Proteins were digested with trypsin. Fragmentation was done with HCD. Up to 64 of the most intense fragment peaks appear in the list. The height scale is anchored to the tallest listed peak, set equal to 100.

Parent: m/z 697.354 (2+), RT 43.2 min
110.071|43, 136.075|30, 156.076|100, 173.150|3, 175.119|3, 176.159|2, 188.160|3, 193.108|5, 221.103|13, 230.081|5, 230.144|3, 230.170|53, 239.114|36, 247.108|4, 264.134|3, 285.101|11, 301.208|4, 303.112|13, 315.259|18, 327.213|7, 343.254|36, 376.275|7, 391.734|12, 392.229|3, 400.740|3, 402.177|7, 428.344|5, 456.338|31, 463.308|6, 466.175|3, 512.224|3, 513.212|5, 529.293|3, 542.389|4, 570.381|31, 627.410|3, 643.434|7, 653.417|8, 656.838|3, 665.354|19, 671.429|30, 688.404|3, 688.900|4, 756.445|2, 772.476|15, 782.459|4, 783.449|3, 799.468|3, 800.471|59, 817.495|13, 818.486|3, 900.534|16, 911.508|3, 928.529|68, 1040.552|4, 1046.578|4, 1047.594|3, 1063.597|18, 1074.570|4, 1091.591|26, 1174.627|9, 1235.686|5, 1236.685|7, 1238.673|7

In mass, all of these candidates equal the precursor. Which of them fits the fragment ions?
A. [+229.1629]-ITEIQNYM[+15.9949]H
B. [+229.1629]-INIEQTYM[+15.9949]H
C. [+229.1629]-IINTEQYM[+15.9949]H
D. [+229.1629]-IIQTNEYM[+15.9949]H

C, namely [+229.1629]-IINTEQYM[+15.9949]H. Counting the matched b and y ions gives 6 for A, 7 for B, 10 for C and 7 for D.

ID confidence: 99%
Annotation: 110.071 Imm-H, 136.075 Imm-Y, 156.076 y1, 230.170 cleaved tag, 239.114 y2-CH4SO, 285.101 y2-H2O, 303.112 y2, 315.259 a1, 343.254 b1, 402.177 y3-CH4SO, 428.344 a2, 456.338 b2, 466.175 y3, 542.389 a3, 570.381 b3, 643.434 a4, 653.417 b4-H2O, 665.354 prec-CH4SO 2+, 671.429 b4, 772.476 a5, 782.459 b5-H2O, 783.449 b5-NH3, 800.471 b5, 900.534 a6, 911.508 b6-NH3, 928.529 b6, 1063.597 a7, 1074.570 b7-NH3, 1091.591 b7, 1174.627 b8-CH4SO